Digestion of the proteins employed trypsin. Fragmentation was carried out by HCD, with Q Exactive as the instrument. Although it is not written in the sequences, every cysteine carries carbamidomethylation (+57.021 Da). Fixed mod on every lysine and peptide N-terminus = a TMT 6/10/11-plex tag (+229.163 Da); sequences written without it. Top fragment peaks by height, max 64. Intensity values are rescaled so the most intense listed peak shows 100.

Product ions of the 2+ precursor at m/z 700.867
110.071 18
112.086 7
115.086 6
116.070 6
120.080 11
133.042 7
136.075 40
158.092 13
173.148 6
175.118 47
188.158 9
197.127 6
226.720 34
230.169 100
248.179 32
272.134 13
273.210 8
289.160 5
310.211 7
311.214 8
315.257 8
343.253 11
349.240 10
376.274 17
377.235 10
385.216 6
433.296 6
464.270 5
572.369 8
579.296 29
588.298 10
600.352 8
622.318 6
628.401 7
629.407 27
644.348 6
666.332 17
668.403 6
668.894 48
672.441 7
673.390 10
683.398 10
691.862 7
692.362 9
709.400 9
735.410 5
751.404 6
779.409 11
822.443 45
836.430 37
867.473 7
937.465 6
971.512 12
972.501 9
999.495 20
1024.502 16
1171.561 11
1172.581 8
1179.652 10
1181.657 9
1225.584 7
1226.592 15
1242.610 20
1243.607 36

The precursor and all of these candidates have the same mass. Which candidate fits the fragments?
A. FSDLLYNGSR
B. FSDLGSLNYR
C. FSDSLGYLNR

Option: C; peptide: FSDSLGYLNR. The matched b and y ions number 9 for A, 10 for B and 14 for C.

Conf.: very high, 99%
Ions assigned: 112.086: imm(R-NH3); 120.080: imm(F); 136.075: imm(Y); 158.092: y1-NH3; 175.118: y1; 230.169: intact tag; 272.134: y2-NH3; 289.160: y2; 349.240: a1; 377.235: b1; 385.216: y3-NH3; 464.270: b2; 579.296: b3; 622.318: y5; 666.332: b4; 691.862: parent-H2O++; 692.362: parent-NH3++; 735.410: y6; 751.404: a5; 779.409: b5; 822.443: y7; 836.430: b6; 937.465: y8; 999.495: b7; 1024.502: y9